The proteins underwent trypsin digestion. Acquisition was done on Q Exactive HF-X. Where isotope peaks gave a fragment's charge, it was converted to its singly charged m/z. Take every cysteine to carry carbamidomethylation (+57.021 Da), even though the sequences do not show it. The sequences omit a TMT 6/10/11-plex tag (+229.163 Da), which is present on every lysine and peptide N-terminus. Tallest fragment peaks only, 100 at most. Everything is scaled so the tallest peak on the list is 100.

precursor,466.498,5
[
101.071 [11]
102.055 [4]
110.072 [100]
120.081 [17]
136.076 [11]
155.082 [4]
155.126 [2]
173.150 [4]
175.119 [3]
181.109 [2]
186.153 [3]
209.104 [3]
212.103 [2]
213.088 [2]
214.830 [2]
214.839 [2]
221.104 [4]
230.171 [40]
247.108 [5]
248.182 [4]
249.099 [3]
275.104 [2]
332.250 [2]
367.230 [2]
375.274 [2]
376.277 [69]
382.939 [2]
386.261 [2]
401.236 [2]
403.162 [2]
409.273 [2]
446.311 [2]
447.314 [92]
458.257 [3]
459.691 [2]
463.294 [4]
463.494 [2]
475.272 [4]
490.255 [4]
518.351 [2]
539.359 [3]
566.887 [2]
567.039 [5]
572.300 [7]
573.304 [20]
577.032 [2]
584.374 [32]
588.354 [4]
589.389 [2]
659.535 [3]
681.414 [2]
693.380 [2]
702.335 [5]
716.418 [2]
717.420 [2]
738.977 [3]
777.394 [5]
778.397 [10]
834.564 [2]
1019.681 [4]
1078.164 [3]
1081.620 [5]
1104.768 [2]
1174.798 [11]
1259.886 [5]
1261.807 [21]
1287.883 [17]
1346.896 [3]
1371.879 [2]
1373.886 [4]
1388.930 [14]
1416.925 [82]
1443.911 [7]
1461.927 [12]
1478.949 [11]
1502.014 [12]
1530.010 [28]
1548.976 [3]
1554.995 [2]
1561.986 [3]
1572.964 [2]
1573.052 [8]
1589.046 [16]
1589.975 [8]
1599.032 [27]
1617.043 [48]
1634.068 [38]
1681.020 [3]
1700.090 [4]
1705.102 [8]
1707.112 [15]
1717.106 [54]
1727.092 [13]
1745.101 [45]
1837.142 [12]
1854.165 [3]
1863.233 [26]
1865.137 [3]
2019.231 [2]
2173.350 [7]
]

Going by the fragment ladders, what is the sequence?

The neutral mass of the precursor (m/z 466.498, 5+) is 2327.454 Da.

y series from the C-terminal end, starting value H2O + H+ (19.018):
y1 376.277: +357.259 = K(+229.16)
y2 447.314: +71.037 = A
y3 584.374: +137.060 = H
From the final y ion to the whole peptide (MH+): 1744.09 = residues not identified by this step

b ladder from the N-terminus, baseline proton = 1.007:
b? 1174.798: +1173.791 = residues not identified by this step
b? 1287.883: +113.085 = L/I
b? 1416.925: +129.042 = E
b? 1530.010: +113.085 = L/I
b? 1617.043: +87.033 = S
b? 1745.101: +128.058 = Q
Final b -> MH+ less water: 565.35 = residues not identified by this step

Together the steps give <gap 1173.791>LELSQHAK, with each open stretch written as its mass. L = Leu or Ile.

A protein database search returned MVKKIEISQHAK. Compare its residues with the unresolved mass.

1173.791: [TMT6plex]-MVK[TMT6plex]K[TMT6plex], 1173.788 by calculation
Calculated mass 2327.453 Da; observed 2327.454 Da.

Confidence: confident
Labelled peaks: 101.071 immonium Q | 102.055 immonium E | 110.072 immonium H | 181.109 int. HA-CO | 209.104 int. HA | 230.171 tag ion | 376.277 y1 | 409.273 b3(2+) | 447.314 y2 | 584.374 y3 | 1174.798 b4 | 1259.886 a5 | 1287.883 b5 | 1388.930 a6 | 1416.925 b6 | 1502.014 a7 | 1530.010 b7 | 1589.046 a8 | 1599.032 b8-H2O | 1617.043 b8 | 1717.106 a9 | 1727.092 b9-H2O | 1745.101 b9 | 1865.137 b10-NH3